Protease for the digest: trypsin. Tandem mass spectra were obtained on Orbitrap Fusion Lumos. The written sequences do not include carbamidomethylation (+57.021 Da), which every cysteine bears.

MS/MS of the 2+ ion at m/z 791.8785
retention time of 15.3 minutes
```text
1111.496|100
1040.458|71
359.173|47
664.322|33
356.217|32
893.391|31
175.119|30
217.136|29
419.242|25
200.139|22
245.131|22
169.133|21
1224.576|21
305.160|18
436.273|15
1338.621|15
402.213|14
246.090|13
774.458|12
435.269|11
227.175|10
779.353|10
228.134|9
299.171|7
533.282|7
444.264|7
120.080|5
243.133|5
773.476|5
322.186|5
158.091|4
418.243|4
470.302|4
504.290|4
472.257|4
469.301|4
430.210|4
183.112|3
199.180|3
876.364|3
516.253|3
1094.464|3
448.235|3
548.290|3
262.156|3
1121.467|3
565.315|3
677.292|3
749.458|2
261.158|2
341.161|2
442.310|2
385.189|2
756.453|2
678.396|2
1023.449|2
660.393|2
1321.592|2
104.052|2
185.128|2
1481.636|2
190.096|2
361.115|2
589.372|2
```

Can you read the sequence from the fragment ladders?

With m/z 791.8785 and charge 2+, the precursor has a neutral mass of 1581.742 Da.

y ions in order from the C-terminus, measured from water plus a proton (19.018):
y1 175.119: +156.101 = R
y2 322.186: +147.067 = F
y3 419.242: +97.056 = P
y4 533.282: +114.040 = N
y5 664.322: +131.040 = M
y6 779.353: +115.031 = D
y7 893.391: +114.038 = N
y8 1040.458: +147.067 = F
y9 1111.496: +71.038 = A
y10 1224.576: +113.080 = L/I
y11 1338.621: +114.045 = N
Last y -> MH+ (whole peptide): 244.13 = a mass that would fit F + P, or L/I + M

The b ladder begins at 1.007 (a proton) and is read from the N-terminus:
b2 245.131: +244.124 = a mass that would fit F + P, or L/I + M
b3 359.173: +114.042 = N
b4 472.257: +113.084 = L/I

Partial sequence: {244.124}NLAFNDMNPFR. I and L are not distinguished.

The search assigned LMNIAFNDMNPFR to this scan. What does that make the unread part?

244.124: LM, 244.125 by calculation
The peptide's calculated mass is 1581.743 Da.

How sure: 99%
Fragment matches: 175.119 [y(1)], 322.186 [y(2)], 419.242 [y(3)], 533.282 [y(4)], 664.322 [y(5)], 779.353 [y(6)], 893.391 [y(7)], 1040.458 [y(8)], 1111.496 [y(9)], 1224.576 [y(10)], 1338.621 [y(11)], 245.131 [b(2)], 359.173 [b(3)], 472.257 [b(4)], 158.091 [y(1)-NH3], 305.160 [y(2)-NH3], 402.213 [y(3)-NH3], 516.253 [y(4)-NH3], 876.364 [y(7)-NH3], 1094.464 [y(9)-NH3], 1321.592 [y(11)-NH3], 341.161 [b(3)-H2O], 217.136 [a(2)], 444.264 [a(4)], 185.128 [internal IA], 200.139 [internal NI-CO], 228.134 [internal NI], 246.090 [internal MN], 299.171 [internal NIA], 361.115 [internal NDM], 430.210 [internal MNIA], 104.052 [immonium M], 120.080 [immonium F]